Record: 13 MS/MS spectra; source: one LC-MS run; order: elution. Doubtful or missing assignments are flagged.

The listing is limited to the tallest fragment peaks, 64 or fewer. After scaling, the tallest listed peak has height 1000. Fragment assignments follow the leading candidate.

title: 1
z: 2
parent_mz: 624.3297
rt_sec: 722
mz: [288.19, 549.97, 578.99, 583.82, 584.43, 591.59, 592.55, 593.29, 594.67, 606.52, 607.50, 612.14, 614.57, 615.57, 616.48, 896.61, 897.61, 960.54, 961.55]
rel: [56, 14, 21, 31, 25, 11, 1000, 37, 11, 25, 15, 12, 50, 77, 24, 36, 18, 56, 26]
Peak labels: 288.19 is y2 +IR; 615.57 is precursor-H2O++
Top candidate: RLAQQM[Oxidation]SEIR (60%)
Precursor neutral mass: 1246.645 Da

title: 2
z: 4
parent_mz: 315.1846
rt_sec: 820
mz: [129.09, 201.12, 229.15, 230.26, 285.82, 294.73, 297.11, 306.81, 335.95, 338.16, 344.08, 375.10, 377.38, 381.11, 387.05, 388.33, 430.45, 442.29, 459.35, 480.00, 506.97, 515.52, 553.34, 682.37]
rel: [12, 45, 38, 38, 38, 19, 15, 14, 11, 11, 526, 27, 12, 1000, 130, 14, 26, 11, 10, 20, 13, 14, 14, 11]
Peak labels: 430.45 is y7++; 480.00 is y8++ +V; 344.08 is y9+++ +A; 387.05 is y10+++ +E; 229.15 is b2 +VE; 285.82 is y5-H2O++; 201.12 is a2; 381.11 is b4-H2O or y10-H2O+++
Top candidate: VEAVRDEALKK (99%)
Calculated monoisotopic mass: 1256.7089 Da
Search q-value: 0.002
Precursor neutral mass: 1256.709 Da

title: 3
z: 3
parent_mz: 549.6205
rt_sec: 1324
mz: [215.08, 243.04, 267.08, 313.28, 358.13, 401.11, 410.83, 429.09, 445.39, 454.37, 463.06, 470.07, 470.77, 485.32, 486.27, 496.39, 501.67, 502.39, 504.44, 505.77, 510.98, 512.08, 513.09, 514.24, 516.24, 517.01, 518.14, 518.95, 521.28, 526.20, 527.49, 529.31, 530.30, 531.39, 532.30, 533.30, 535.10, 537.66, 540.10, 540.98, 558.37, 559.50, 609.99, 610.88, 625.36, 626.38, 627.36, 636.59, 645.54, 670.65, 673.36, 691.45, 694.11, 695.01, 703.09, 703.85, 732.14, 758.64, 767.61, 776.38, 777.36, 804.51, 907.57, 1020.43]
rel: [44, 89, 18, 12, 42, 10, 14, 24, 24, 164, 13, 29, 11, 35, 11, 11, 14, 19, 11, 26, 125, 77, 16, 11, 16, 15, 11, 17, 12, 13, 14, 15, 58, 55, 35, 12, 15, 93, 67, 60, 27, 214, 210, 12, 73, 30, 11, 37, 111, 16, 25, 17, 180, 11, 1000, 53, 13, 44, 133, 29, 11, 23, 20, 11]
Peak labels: 558.37 is y5; 673.36 is y6 +D; 454.37 is y8++ +PH; 510.98 is y9++ +I; 559.50 is y10++ +P; 609.99 is y11++ +T; 645.54 is y12++ +A; 703.09 is y13++ +D; 767.61 is y14++ +E; 243.04 is b2 +IE; 358.13 is b3 +D; 429.09 is b4 +A; 530.30 is b5 +T; 445.39 is y8-H2O++; 694.11 is y13-H2O++
Top candidate: IEDATPIPHDGTKPR (99%)
Calculated monoisotopic mass: 1645.8424 Da
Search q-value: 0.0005
Precursor neutral mass: 1645.840 Da

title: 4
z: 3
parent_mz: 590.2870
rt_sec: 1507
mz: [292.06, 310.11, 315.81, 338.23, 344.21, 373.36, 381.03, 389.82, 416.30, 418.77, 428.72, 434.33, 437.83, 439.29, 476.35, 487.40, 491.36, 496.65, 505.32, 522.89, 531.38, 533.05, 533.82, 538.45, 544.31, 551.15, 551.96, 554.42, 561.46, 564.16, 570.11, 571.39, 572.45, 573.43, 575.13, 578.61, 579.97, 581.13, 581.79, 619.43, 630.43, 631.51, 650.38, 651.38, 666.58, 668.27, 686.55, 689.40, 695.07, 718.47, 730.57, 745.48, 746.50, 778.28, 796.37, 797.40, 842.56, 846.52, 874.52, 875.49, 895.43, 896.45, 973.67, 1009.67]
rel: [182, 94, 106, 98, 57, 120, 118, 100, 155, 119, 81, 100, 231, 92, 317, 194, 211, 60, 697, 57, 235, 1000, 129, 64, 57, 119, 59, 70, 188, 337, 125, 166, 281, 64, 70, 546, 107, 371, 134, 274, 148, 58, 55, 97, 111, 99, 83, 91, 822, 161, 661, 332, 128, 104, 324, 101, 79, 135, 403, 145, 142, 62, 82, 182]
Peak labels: 416.30 is y3 +IKR; 531.38 is y4 +D; 630.43 is y5 +V; 315.81 is y5++; 745.48 is y6 +D; 373.36 is y6++; 874.52 is y7 +E; 437.83 is y7++; 973.67 is y8 +V; 522.89 is y9++ +A; 666.58 is y12++ +TEG; 695.07 is y13++ +G; 730.57 is y14++ +A; 533.05 is y15+++ +H; 310.11 is b3 +GDH; 668.27 is b7; 796.37 is b9 +GA; 895.43 is b10 +V; 650.38 is b7-H2O; 389.82 is b9-H2O++; 561.46 is b12-H2O++; 487.40 is y8++ or y14+++; 631.51 is y5 iso1; 746.50 is y6 iso1; 797.40 is b9 iso1; 875.49 is y7 iso1; 896.45 is b10 iso1
Top candidate: GDHAGTEGAVEDVDIKR (99%)
Calculated monoisotopic mass: 1767.8388 Da
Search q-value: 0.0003
Precursor neutral mass: 1767.839 Da

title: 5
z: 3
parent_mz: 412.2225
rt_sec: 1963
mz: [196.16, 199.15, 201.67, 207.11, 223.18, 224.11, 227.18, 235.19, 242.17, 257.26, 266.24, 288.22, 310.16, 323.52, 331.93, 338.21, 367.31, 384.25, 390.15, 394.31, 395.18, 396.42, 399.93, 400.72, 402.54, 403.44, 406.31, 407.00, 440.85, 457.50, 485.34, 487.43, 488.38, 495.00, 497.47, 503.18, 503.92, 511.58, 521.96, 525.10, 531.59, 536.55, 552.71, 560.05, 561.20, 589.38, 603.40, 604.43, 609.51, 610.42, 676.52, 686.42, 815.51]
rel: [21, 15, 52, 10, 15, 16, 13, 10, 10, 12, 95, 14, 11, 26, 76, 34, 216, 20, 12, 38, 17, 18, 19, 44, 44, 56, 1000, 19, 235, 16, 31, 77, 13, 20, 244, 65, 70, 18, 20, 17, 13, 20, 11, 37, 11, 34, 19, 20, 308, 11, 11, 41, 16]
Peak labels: 201.67 is y3++ +ARR; 266.24 is y4++ +E; 367.31 is y6++ +SD; 440.85 is y7++ +F; 497.47 is y8++ +L; 589.38 is b5; 384.25 is y3-H2O; 338.21 is b3-NH3; 485.34 is b4-NH3; 686.42 is b6-H2O; 406.31 is precursor-H2O+++
Top candidate: QLLFSDEARR (99%)
Calculated monoisotopic mass: 1233.6466 Da
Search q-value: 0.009
Precursor neutral mass: 1233.646 Da

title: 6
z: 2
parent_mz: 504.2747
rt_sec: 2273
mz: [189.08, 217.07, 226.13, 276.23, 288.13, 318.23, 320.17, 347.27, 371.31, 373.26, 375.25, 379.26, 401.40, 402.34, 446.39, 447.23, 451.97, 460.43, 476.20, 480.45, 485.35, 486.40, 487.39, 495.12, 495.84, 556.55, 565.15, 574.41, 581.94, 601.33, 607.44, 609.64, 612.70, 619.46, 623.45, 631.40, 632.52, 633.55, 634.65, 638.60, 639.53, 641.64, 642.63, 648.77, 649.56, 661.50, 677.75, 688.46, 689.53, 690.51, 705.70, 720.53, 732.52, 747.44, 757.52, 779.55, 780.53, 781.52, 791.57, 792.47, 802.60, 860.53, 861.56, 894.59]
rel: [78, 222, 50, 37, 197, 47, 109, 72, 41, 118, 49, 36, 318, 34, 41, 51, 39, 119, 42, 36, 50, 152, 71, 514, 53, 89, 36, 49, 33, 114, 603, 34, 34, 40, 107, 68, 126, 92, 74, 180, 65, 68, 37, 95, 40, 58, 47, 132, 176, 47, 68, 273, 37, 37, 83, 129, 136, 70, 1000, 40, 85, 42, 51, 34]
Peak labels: 276.23 is y2 +EK; 347.27 is y3 +A; 460.43 is y4 +L; 607.44 is y5 +F; 720.53 is y6 +I; 791.57 is y7 +A; 217.07 is b2 +SE; 288.13 is b3 +A; 401.40 is b4 +I; 661.50 is b6 +FL; 732.52 is b7 +A; 861.56 is b8 +E; 189.08 is a2; 373.26 is a4; 495.12 is precursor-H2O++; 402.34 is b4 iso1; 792.47 is y7 iso1
Top candidate: SEAIFLAEK (99%)
Calculated monoisotopic mass: 1006.5335 Da
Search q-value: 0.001
Precursor neutral mass: 1006.535 Da

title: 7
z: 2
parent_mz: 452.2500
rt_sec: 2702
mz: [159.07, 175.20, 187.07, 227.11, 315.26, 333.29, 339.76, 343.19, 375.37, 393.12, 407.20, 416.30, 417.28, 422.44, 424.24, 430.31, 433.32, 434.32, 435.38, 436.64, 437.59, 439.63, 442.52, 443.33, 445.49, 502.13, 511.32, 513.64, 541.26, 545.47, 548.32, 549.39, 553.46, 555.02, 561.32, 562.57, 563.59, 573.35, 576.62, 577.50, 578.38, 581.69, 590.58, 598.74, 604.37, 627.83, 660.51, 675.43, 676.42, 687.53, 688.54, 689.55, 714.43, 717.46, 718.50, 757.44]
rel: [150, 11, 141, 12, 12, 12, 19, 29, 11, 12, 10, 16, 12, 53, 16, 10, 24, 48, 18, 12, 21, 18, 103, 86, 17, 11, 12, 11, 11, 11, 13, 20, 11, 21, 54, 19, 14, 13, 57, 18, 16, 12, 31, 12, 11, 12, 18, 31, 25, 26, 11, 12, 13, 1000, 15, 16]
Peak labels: 561.32 is y4; 717.46 is y6 +GV; 187.07 is b2 +SV; 343.19 is b4 +GV; 718.50 is y6 iso1
Top candidate: SVGVDLWK (98%)
Calculated monoisotopic mass: 902.4862 Da
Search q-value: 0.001
Precursor neutral mass: 902.485 Da

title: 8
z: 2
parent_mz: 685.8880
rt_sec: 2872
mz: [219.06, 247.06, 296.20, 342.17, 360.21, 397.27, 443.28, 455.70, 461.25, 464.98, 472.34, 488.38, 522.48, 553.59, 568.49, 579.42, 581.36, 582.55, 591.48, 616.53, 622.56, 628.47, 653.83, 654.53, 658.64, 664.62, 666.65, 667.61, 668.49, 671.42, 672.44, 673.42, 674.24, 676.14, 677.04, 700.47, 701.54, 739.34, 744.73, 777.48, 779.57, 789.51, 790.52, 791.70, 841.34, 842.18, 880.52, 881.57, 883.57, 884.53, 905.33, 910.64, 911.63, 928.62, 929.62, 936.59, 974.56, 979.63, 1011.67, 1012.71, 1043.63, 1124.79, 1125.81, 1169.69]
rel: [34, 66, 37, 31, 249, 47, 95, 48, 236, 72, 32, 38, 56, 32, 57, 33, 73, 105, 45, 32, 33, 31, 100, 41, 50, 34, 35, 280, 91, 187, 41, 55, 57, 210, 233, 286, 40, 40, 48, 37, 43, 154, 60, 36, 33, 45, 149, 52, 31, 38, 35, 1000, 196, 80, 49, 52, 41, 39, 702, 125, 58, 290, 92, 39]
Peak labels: 488.38 is y4; 700.47 is y6 +PD; 910.64 is y8 +PI; 1011.67 is y9 +T; 1124.79 is y10 +I; 247.06 is b2 +M[Oxidation]V; 360.21 is b3 +I; 461.25 is b4 +T; 671.42 is b6 +PI; 883.57 is b8 +PD; 342.17 is b3-H2O; 443.28 is b4-H2O; 677.04 is precursor-H2O++; 672.44 is b6 iso1; 701.54 is y6 iso1; 911.63 is y8 iso1; 1012.71 is y9 iso1; 1125.81 is y10 iso1
Top candidate: M[Oxidation]VITPIPDTVIR (90%)
Calculated monoisotopic mass: 1369.7639 Da
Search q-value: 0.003
Precursor neutral mass: 1369.761 Da

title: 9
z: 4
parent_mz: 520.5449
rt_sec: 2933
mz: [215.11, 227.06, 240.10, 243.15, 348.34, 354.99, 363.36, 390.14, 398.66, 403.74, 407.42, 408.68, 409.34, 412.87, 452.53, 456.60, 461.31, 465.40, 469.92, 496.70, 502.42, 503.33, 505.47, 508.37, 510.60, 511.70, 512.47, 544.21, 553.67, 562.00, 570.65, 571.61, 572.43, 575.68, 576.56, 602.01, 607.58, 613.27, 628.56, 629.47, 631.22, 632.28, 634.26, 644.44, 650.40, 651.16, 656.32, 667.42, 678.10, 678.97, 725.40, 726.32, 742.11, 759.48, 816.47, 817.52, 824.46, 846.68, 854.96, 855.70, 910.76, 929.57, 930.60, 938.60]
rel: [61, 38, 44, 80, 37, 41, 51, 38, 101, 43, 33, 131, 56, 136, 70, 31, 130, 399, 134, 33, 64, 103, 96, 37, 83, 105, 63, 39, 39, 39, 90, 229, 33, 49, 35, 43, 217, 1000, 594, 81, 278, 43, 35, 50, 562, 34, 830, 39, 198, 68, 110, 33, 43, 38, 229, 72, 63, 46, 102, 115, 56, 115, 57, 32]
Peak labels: 407.42 is y3 +FIK; 544.21 is y4 +H; 631.22 is y5 +S; 759.48 is y6 +Q; 816.47 is y7 +G; 408.68 is y7++; 929.57 is y8 +L; 465.40 is y8++; 571.61 is y10++ +VI; 628.56 is y11++ +N; 678.10 is y12++ +V; 742.11 is y13++ +Q; 854.96 is y15++ +PE; 570.65 is y15+++; 613.27 is y16+++ +K; 656.32 is y17+++ +E; 243.15 is b2 +IE; 725.40 is b6; 824.46 is b7 +V; 412.87 is b7++; 938.60 is b8 +N; 469.92 is b8++; 215.11 is a2; 632.28 is y5 iso1; 726.32 is b6 iso1; 817.52 is y7 iso1; 930.60 is y8 iso1
Top candidate: IEKPEQVNVILGQSHFIK (99%)
Calculated monoisotopic mass: 2078.1524 Da
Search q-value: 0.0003
Precursor neutral mass: 2078.150 Da

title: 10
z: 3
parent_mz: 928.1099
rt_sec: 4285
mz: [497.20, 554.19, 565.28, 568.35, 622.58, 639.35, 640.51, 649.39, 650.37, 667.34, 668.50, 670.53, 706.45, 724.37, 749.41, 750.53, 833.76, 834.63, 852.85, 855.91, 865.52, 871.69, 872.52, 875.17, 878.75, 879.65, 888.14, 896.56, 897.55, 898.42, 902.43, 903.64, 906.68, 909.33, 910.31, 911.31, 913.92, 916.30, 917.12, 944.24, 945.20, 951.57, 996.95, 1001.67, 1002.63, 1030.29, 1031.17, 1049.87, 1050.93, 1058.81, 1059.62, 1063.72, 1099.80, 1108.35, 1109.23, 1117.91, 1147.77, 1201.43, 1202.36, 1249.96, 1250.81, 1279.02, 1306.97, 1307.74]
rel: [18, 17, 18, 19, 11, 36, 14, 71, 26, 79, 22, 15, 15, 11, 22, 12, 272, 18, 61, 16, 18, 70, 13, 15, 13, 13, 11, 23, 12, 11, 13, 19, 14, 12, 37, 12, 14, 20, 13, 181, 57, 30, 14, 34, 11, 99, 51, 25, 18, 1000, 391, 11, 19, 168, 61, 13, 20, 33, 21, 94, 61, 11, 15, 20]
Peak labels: 749.41 is y7; 951.57 is y9 +SD; 944.24 is y17++; 1001.67 is y18++ +D; 1030.29 is y19++ +G; 1058.81 is y20++ +G; 1108.35 is y21++ +V; 1201.43 is y22++ +W; 1249.96 is y23++ +P; 833.76 is y23+++; 871.69 is y25+++ +GG; 667.34 is b7; 896.56 is b10 +GGD; 649.39 is b7-H2O; 650.37 is b7-H2O iso1; 668.50 is b7 iso1; 750.53 is y7 iso1; 897.55 is b10 iso1
Top candidate: GIGGPWVGGDPFTSDIFKSDGTQMGQK (90%)
Calculated monoisotopic mass: 2781.3068 Da
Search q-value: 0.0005
Precursor neutral mass: 2781.308 Da

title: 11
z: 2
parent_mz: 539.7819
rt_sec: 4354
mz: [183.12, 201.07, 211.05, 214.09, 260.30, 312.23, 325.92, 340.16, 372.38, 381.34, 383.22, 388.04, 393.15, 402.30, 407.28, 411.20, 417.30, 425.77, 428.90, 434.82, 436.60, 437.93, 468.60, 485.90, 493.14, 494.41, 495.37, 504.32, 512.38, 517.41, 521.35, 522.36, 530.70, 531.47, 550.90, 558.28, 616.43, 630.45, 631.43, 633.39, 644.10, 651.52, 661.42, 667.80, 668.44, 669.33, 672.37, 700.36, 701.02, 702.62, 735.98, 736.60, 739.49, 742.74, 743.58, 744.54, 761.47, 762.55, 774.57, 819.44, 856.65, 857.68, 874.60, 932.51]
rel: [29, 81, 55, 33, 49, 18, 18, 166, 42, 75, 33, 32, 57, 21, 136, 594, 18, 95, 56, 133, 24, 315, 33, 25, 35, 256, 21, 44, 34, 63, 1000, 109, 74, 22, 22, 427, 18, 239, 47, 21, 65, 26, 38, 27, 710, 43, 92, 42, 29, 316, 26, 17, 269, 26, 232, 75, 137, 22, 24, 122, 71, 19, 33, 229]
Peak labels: 260.30 is y2 +LK; 407.28 is y3 +F; 521.35 is y4 +N; 668.44 is y5 +F; 739.49 is y6 +A; 434.82 is y7++ +E; 340.16 is b3 +[Gln->pyro-Glu]-QVE; 411.20 is b4 +A; 558.28 is b5 +F; 672.37 is b6 +N; 819.44 is b7 +F; 932.51 is b8 +L; 504.32 is y4-NH3; 425.77 is y7-H2O++; 393.15 is b4-H2O; 183.12 is a2; 312.23 is a3; 383.22 is a4; 522.36 is y4 iso1; 669.33 is y5 iso1
Top candidate: [Gln->pyro-Glu]-QVEAFNFLK (99%)
Calculated monoisotopic mass: 1077.5495 Da
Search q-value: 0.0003
Precursor neutral mass: 1077.549 Da

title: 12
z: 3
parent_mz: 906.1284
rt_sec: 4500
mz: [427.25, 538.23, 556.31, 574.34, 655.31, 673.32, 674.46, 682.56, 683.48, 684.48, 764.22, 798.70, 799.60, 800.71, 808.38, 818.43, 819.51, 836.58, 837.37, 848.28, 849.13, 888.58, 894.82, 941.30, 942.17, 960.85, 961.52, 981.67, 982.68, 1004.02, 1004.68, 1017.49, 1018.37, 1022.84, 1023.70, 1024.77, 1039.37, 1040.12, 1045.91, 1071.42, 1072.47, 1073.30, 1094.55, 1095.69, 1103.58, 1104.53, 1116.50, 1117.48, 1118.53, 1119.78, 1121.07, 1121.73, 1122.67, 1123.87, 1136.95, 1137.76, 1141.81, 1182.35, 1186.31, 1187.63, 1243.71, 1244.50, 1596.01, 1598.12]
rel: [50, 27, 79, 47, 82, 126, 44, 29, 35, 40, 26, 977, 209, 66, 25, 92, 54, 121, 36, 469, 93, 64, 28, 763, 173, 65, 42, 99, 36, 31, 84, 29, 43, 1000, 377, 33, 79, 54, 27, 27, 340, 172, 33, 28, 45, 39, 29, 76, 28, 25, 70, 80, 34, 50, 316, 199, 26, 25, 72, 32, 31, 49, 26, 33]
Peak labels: 684.48 is y6; 981.67 is y9 +PTV; 1596.01 is y15; 798.70 is y15++; 848.28 is y16++ +V; 941.30 is y17++ +W; 1022.84 is y18++ +Y; 1072.47 is y19++ +V; 1136.95 is y20++ +E; 1186.31 is y21++ +V; 1243.71 is y22++ +D; 574.34 is b5; 673.32 is b6 +V; 836.58 is b7 +Y; 1121.73 is b9 +WV; 427.25 is b4-H2O; 556.31 is b5-H2O; 655.31 is b6-H2O; 818.43 is b7-H2O; 1004.68 is b8-H2O; 1103.58 is b9-H2O; 674.46 is b6 iso1; 819.51 is b7-H2O iso1; 982.68 is y9 iso1; 1104.53 is b9-H2O iso1; 1122.67 is b9 iso1
Top candidate: ETDVEVYWVPGAFEIPTVAMHVVK (90%)
Calculated monoisotopic mass: 2715.3618 Da
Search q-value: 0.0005
Precursor neutral mass: 2715.363 Da

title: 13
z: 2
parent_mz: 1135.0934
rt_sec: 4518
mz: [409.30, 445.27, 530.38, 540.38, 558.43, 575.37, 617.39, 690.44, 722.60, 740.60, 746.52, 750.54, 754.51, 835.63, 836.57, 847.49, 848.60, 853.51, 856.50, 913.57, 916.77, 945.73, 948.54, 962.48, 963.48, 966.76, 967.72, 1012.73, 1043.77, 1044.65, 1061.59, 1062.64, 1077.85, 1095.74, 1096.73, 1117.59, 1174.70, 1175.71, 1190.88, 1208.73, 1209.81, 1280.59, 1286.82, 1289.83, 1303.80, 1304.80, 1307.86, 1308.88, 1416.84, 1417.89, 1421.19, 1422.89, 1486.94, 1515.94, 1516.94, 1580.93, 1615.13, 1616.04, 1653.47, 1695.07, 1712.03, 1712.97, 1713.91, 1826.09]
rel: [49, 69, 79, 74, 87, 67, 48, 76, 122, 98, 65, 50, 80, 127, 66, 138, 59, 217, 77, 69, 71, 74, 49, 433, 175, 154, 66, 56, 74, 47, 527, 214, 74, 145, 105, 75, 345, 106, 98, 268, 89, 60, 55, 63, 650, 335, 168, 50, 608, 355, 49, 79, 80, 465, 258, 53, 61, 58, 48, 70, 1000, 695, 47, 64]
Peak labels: 617.39 is y5; 746.52 is y6 +E; 847.49 is y7 +T; 962.48 is y8 +D; 1061.59 is y9 +V; 1174.70 is y10 +I; 1303.80 is y11 +E; 1416.84 is y12 +I; 1515.94 is y13 +V; 1712.03 is y15 +PV; 856.50 is y15++; 445.27 is b4; 558.43 is b5 +L; 754.51 is b7 +PV; 853.51 is b8 +V; 966.76 is b9 +I; 1095.74 is b10 +E; 1208.73 is b11 +I; 1307.86 is b12 +V; 1422.89 is b13 +D; 1286.82 is y11-NH3; 1695.07 is y15-NH3; 540.38 is b5-H2O; 835.63 is b8-H2O; 1190.88 is b11-H2O; 1289.83 is b12-H2O; 530.38 is a5; 848.60 is y7 iso1; 963.48 is y8 iso1; 967.72 is b9 iso1; 1062.64 is y9 iso1; 1096.73 is b10 iso1; 1175.71 is y10 iso1; 1209.81 is b11 iso1; 1304.80 is y11 iso1; 1308.88 is b12 iso1; 1417.89 is y12 iso1; 1516.94 is y13 iso1; 1712.97 is y15 iso1
Top candidate: LSEDLPVVIEIVDTEENLNK (99%)
Calculated monoisotopic mass: 2268.1737 Da
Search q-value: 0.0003
Precursor neutral mass: 2268.172 Da

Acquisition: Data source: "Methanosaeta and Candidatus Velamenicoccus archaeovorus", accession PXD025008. Conditions of this sample: run type: fraction series; organism: Methanosaeta and Candidatus Velamenicoccus archaeovorus (enrichment culture); material: cells; medium: methanogenic medium with limonene as carbon source; fraction: gel slice 10. Proteolytic enzyme: trypsin. Acquisition: CID on LTQ Orbitrap Velos. The fragment scans are low resolution (about ±0.5 m/z).